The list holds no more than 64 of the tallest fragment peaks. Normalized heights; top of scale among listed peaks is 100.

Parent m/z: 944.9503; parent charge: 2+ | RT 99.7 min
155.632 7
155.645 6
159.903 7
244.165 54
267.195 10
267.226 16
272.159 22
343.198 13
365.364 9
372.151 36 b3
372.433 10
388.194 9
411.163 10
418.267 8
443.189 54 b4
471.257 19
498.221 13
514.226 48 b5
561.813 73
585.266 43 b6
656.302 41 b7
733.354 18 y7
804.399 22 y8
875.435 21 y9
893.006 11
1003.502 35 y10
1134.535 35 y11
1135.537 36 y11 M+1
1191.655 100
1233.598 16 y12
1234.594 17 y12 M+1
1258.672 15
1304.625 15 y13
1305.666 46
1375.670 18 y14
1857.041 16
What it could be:
1. [Carbamyl]-AQEAAAAVMQAAANSAQSR 99%
Mods: carbamylation on the N-terminus | Calculated monoisotopic mass: 1887.8857 Da | Share of listed intensity explained: 49% | Cleavages seen: 10 of 18 | Source protein: AT-rich interactive domain-containing protein 1B (ARID1B, Q8NFD5) | Protein positions: 1012-1030 | Organism: Homo sapiens | Observed mass: 1887.886 Da

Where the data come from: Origin (species): Homo sapiens. Proteins were cut into peptides with trypsin. Fragmentation used: HCD.